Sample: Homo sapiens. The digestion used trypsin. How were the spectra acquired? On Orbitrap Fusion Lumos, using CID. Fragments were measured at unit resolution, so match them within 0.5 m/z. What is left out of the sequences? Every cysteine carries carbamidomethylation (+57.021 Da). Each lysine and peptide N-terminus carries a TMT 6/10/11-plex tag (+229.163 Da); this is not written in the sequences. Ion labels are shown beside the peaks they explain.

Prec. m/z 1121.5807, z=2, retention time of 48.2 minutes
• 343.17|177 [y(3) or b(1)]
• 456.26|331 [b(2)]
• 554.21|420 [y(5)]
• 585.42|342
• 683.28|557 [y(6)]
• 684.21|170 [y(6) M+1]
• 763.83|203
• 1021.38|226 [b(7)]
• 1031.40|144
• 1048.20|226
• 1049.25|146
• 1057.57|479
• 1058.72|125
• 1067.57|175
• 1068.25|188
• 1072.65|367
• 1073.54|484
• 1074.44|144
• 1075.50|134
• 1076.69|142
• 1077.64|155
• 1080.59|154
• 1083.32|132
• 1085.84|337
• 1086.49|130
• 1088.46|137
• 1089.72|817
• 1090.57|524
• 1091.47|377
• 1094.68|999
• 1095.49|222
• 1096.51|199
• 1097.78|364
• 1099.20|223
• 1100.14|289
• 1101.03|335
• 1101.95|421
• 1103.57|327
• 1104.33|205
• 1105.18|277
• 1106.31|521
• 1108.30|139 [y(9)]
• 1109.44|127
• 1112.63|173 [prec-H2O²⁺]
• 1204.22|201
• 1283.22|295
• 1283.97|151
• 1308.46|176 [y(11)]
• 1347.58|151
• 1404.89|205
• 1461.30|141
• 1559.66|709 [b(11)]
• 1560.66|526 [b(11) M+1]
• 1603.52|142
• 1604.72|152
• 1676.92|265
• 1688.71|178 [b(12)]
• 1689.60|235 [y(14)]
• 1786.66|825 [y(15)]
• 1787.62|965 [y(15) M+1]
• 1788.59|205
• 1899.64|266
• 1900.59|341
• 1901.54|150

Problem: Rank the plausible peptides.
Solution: ILPSYMSIYFDEPNPAR
Match confidence: secure, 99%

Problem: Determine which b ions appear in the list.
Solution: b2, b7, b11 and b12.

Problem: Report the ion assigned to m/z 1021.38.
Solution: Peak m/z 1021.38 -> b(7): the first 7 residues (ILPSYMS), charge 1+.

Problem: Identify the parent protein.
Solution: Centrosomal protein of 112 kDa (CEP112, Q8N8E3), residues 94 to 110.

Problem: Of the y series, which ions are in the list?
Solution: y5, y6, y9, y11, y14 and y15.